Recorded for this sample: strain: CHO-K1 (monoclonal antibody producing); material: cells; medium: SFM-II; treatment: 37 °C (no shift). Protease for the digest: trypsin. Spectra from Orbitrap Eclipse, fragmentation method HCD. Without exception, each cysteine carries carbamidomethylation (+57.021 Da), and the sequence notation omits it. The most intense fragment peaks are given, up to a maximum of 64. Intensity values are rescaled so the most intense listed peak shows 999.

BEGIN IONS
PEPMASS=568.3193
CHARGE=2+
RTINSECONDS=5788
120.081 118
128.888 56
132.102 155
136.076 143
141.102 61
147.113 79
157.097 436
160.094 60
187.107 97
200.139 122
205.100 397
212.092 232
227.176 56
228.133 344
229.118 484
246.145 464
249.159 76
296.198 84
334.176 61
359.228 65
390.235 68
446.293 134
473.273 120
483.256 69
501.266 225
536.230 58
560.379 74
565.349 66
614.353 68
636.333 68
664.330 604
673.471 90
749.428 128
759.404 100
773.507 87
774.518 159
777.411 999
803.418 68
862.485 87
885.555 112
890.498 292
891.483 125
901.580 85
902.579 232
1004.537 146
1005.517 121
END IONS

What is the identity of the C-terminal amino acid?
Leucine or isoleucine, L/I.

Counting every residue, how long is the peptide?
10 residues long.

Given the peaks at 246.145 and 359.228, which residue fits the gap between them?
Difference 113.083, in line with leucine or isoleucine (L/I) (residue mass 113.084).

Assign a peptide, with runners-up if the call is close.
KSDGIYIINL
Chance of being right: 0.99

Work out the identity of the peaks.
b7 777.411; b6 664.330; y2-NH3 229.118; y2 246.145; y2-H2O 228.133; b8 890.498; b5 501.266; y1 132.102; b9 1004.537; Y immonium 136.076; a5 473.273; b7-H2O 759.404; b5-H2O 483.256; a6 636.333; internal IYI 390.235; y3 359.228; internal GIY 334.176; internal II 227.176

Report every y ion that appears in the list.
y1, y2 and y3.